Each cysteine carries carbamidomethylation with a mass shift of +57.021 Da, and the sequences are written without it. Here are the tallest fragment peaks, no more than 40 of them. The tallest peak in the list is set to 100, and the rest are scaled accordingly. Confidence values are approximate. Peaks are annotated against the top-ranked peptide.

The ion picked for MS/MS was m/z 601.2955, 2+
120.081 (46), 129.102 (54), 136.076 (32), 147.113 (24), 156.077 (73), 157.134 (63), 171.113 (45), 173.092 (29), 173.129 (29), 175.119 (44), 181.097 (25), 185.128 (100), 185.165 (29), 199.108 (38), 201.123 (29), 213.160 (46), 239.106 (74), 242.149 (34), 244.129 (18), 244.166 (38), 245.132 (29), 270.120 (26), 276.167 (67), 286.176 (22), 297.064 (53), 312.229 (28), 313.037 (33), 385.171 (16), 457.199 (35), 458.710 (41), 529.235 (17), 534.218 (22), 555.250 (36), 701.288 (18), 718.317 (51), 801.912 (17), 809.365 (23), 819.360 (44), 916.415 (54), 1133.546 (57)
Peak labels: 156.077 y1 | 270.120 y2 | 555.250 y5 | 718.317 y6 | 819.360 y7 | 916.415 y8 | 458.710 y8^2+ | 185.128 b2 | 286.176 b3 | 701.288 y6-NH3 | 157.134 a2 | 534.218 int PTYGD | 136.076 immonium Y
Best hit: LATPTYGDLNH 99%
Mods: none
Calculated mass: 1200.5775 Da
Backbone bonds with an ion: 7 of 10
Species: Homo sapiens
Measured neutral mass: 1200.576 Da
Specificity: one end was not made by the enzyme
Stretches of unproven order: L1-A2, G7-L9

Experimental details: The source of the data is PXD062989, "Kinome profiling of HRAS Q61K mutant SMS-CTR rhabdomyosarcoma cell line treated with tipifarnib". Sample origin: Homo sapiens. Experimental condition: strain: SMS-CTR; material: rhabdomyosarcoma cell line; genotype: HRAS Q61K mutant; extract: multiplexed kinase inhibitor bead enrichment. Proteins were proteolysed with trypsin. Acquisition details: instrument Q Exactive HF, fragmentation HCD.